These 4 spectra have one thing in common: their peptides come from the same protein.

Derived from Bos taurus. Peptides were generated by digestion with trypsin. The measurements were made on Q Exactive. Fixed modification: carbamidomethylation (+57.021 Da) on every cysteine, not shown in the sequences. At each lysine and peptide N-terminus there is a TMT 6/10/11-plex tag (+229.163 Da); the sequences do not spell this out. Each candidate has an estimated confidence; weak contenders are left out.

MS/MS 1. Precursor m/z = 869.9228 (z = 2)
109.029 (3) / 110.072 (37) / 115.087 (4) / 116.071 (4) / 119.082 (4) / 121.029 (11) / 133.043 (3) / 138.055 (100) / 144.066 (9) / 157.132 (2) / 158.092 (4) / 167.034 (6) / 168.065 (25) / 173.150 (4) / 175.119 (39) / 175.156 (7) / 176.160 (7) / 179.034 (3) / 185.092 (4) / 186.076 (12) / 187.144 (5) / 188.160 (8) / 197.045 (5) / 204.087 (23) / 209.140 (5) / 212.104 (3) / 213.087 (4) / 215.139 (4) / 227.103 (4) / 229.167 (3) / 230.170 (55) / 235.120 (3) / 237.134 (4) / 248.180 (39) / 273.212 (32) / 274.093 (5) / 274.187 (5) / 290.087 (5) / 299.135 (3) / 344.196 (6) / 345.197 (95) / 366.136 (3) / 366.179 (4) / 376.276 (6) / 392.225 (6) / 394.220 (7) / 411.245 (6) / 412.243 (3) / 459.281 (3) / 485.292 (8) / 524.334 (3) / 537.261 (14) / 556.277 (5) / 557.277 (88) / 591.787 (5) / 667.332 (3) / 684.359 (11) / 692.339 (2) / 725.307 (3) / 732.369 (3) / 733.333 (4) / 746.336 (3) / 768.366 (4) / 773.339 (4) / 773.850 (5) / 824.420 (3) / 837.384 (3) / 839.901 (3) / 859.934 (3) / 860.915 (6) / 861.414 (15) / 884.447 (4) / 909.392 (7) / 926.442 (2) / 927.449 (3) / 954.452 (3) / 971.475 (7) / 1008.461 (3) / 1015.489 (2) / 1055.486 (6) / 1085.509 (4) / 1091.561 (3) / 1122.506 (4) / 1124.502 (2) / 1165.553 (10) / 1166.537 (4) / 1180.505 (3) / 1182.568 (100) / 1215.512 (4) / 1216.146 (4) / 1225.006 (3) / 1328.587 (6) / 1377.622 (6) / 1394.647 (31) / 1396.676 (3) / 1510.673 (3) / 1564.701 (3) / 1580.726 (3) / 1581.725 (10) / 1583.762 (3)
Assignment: DPDPNSAECLHVR (confidence 0.99)
Matched peaks:
- 110.072: imm. H
- 133.043: imm. C(cam)
- 158.092: y1-NH3
- 175.119: y1
- 185.092: int PD-CO
- 209.140: int HV-CO
- 212.104: int PN
- 213.087: int PD
- 230.170: tag ion
- 237.134: int HV
- 274.187: y2
- 299.135: int PNS
- 345.197: b1
- 394.220: y3-NH3
- 411.245: y3
- 524.334: y4
- 557.277: b3
- 591.787: y10++
- 667.332: y5-NH3
- 684.359: y5
- 733.333: b11++
- 768.366: b5
- 860.915: precursor-H2O++
- 861.414: precursor-NH3++
- 884.447: y7
- 926.442: b7
- 954.452: y8-NH3
- 971.475: y8
- 1055.486: b8
- 1085.509: y9
- 1165.553: y10-NH3
- 1182.568: y10
- 1215.512: b9
- 1328.587: b10
- 1377.622: y12-NH3
- 1394.647: y12

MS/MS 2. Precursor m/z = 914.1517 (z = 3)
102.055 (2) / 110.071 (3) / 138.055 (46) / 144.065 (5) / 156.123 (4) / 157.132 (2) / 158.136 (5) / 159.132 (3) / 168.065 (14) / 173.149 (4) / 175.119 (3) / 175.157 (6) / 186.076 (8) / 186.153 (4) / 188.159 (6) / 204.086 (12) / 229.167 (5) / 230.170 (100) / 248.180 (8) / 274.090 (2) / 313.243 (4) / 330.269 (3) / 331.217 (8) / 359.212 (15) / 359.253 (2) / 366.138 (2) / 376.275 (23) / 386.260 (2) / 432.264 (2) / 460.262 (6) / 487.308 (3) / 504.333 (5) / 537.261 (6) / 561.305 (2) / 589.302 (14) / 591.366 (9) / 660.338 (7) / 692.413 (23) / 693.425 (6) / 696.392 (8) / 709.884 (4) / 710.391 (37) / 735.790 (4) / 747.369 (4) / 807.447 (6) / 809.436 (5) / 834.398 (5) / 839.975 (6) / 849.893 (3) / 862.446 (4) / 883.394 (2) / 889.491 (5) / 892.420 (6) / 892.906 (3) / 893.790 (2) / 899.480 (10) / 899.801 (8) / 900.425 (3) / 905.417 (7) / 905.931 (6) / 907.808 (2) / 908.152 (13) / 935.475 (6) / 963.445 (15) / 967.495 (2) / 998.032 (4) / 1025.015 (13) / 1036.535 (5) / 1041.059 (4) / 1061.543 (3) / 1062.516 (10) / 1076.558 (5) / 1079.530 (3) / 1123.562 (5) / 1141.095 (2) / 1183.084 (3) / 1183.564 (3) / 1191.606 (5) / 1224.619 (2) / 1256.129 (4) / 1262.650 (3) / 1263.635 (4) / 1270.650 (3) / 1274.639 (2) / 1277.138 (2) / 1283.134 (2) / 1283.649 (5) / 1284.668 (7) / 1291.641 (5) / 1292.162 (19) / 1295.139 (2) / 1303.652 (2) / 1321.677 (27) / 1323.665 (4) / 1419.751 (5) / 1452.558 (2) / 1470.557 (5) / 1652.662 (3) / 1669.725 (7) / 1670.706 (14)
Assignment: ETEASSEVKPTSTQDTSQK (confidence 0.99)
Matched peaks:
- 102.055: imm. E
- 230.170: tag ion
- 331.217: a1
- 359.212: b1
- 359.253: y1-NH3
- 376.275: y1
- 432.264: a2
- 460.262: b2
- 487.308: y2-NH3
- 504.333: y2
- 561.305: a3
- 589.302: b3
- 591.366: y3
- 660.338: b4
- 692.413: y4
- 710.391: b9++
- 747.369: b5
- 807.447: y5
- 809.436: b11++
- 834.398: b6
- 839.975: y11++
- 889.491: y12++
- 908.152: precursor-H2O+++
- 963.445: b7
- 967.495: b14++
- 1025.015: b15++
- 1036.535: y7
- 1041.059: y15++
- 1062.516: b8
- 1076.558: y16++
- 1123.562: y8
- 1141.095: y17++
- 1183.084: b18++
- 1191.606: y18++
- 1224.619: y9
- 1303.652: y10-H2O
- 1321.677: y10
- 1419.751: b9

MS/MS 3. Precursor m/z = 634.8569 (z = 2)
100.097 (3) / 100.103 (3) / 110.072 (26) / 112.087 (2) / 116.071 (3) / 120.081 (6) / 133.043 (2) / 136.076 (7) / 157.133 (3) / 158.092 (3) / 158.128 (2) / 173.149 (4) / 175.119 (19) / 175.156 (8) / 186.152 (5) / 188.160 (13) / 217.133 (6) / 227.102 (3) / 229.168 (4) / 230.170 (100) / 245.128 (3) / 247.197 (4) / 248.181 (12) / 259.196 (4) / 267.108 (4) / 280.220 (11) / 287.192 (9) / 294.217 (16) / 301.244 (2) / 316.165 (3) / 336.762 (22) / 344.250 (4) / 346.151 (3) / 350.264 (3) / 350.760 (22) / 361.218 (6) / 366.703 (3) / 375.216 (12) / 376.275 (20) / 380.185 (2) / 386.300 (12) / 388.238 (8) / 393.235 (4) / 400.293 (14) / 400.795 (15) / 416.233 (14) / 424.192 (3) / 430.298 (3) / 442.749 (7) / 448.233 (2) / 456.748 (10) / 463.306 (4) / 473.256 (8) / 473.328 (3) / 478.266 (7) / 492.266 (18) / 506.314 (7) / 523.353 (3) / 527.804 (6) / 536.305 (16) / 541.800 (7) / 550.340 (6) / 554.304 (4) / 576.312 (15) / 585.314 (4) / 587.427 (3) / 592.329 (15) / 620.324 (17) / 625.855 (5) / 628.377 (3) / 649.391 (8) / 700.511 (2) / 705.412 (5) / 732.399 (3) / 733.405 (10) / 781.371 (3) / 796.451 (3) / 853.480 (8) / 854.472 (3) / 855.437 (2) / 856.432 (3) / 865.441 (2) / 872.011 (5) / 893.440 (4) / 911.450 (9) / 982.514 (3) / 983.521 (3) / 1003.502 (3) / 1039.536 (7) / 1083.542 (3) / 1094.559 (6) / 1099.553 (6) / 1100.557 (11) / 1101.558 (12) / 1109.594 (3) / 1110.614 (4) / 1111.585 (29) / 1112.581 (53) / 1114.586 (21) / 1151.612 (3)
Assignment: GEGFLCK (confidence 0.99)
Matched peaks:
- 120.081: imm. F
- 133.043: imm. C(cam)
- 230.170: tag ion
- 259.196: a1
- 287.192: b1
- 376.275: y1
- 388.238: a2
- 416.233: b2
- 473.256: b3
- 536.305: y2
- 592.329: a4
- 620.324: b4
- 625.855: precursor-H2O++
- 649.391: y3
- 705.412: a5
- 733.405: b5
- 796.451: y4
- 853.480: y5
- 865.441: a6
- 893.440: b6
- 982.514: y6

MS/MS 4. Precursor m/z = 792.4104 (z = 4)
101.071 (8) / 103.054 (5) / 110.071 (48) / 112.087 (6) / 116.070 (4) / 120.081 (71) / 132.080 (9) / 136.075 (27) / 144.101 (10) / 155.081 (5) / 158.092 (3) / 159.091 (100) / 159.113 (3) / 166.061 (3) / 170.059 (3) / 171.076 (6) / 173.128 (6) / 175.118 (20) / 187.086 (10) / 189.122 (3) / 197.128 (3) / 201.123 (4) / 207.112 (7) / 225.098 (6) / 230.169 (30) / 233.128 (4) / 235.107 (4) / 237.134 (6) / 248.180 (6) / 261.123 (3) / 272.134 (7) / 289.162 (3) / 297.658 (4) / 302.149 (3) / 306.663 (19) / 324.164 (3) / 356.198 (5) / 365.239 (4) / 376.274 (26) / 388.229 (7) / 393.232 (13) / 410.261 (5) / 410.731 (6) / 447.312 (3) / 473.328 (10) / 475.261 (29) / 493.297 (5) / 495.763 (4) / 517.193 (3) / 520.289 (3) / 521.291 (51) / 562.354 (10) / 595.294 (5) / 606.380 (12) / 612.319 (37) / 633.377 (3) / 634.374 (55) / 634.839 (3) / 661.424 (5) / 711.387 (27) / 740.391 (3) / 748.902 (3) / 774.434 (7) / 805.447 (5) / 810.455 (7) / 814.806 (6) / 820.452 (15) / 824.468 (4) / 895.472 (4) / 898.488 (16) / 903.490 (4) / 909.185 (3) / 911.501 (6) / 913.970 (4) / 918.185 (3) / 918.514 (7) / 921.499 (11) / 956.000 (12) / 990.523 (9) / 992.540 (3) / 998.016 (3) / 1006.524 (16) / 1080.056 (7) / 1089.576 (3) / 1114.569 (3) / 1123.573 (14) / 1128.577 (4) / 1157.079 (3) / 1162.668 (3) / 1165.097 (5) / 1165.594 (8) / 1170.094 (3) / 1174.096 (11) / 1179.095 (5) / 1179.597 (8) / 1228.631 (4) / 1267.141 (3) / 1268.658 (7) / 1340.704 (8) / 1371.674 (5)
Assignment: YQIWTSFTDWLRPGFQTVVHSVNR (confidence 0.90)
Matched peaks:
- 101.071: imm. Q
- 110.071: imm. H
- 112.087: imm. R-NH3
- 120.081: imm. F
- 136.075: imm. Y
- 155.081: int PG
- 158.092: y1-NH3
- 159.091: imm. W
- 173.128: int TV-CO
- 175.118: y1
- 201.123: int TV
- 207.112: int SF-CO
- 225.098: int HS
- 230.169: tag ion
- 235.107: int SF
- 237.134: int VH
- 272.134: y2-NH3
- 289.162: y2
- 297.658: y5-H2O++
- 302.149: int PGF
- 306.663: y5++
- 324.164: int VHS
- 356.198: y6++
- 365.239: a1
- 388.229: y3
- 393.232: b1
- 475.261: y4
- 493.297: a2
- 520.289: y9++
- 521.291: b2
- 595.294: y5-NH3
- 606.380: a3
- 612.319: y5
- 634.374: b3
- 711.387: y6
- 740.391: y13-NH3++
- 748.902: y13++
- 805.447: y14++
- 810.455: y7
- 820.452: b4
- 898.488: y15++
- 903.490: b5-H2O
- 911.501: y8
- 913.970: b12++
- 921.499: b5
- 956.000: y16++
- 990.523: b6-H2O
- 998.016: y17-NH3++
- 1006.524: y17++
- 1080.056: y18++
- 1114.569: y19-H2O++
- 1123.573: y19++
- 1128.577: b16++
- 1165.097: y20-H2O++
- 1165.594: y20-NH3++
- 1170.094: b17-H2O++
- 1174.096: y20++
- 1179.095: b17++
- 1179.597: b17++ M+1
- 1228.631: b18++
- 1267.141: y21++
- 1340.704: y12
- 1371.674: b9

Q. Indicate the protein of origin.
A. Complement factor I (CFI, A0A3Q1MIF4).

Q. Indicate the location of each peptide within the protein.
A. ETEASSEVKPTSTQDTSQK (47-65), DPDPNSAECLHVR (209-221), GEGFLCK (296-302), YQIWTSFTDWLRPGFQTVVHSVNR (426-449).

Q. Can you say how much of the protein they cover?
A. 63 of 618 amino acid residues (10%).